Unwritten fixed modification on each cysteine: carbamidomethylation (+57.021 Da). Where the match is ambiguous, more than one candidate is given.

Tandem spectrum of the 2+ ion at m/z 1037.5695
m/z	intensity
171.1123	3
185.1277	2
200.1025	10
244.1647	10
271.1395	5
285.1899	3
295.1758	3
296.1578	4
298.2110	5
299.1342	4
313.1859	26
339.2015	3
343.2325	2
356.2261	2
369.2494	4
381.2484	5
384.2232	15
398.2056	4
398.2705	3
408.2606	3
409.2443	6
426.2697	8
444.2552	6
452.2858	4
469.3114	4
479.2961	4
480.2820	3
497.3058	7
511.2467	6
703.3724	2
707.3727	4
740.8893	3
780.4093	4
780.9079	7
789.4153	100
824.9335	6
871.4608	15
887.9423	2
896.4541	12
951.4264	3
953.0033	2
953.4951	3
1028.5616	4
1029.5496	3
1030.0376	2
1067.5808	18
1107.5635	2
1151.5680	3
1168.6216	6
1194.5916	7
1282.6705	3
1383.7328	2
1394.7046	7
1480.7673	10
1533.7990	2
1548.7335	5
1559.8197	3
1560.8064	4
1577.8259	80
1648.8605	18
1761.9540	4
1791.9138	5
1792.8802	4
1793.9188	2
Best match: QALIAPPTNTPVPASTAPATR
Match probability: 0.99
Modifications: none
Molecular formula: C91H152N26O29
Matched intensity: 75%
Bonds covered: 11 of 20
Observed mass: 2073.124 Da
Peak labels:
internal-AL: 185.1277
b2: 200.1025
a3: 285.1899
b3-H2O: 295.1758
b3-NH3: 296.1578
internal-ALI: 298.2110
b3: 313.1859
internal-ALIA: 369.2494
b4-H2O: 408.2606
b4-NH3: 409.2443
b4: 426.2697
y4: 444.2552
a5: 469.3114
b5-H2O: 479.2961
b5-NH3: 480.2820
b5: 497.3058
internal-PPTNT: 511.2467
y7: 703.3724
y15++: 740.8893
y16-H2O++: 780.4093
y16-NH3++: 780.9079
y16++: 789.4153
y17++: 824.9335
y9: 871.4608
y10-NH3: 953.4951
prec-H2O++: 1028.5616
y11: 1067.5808
y12: 1168.6216
y13: 1282.6705
y15: 1480.7673
y16-NH3: 1560.8064
y16: 1577.8259
y17: 1648.8605
y18: 1761.9540

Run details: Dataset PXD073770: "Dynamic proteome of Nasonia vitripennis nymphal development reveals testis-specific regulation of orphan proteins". Derived from Nasonia vitripennis. Digestion protease: trypsin. Mass spectrometer: Q Exactive HF.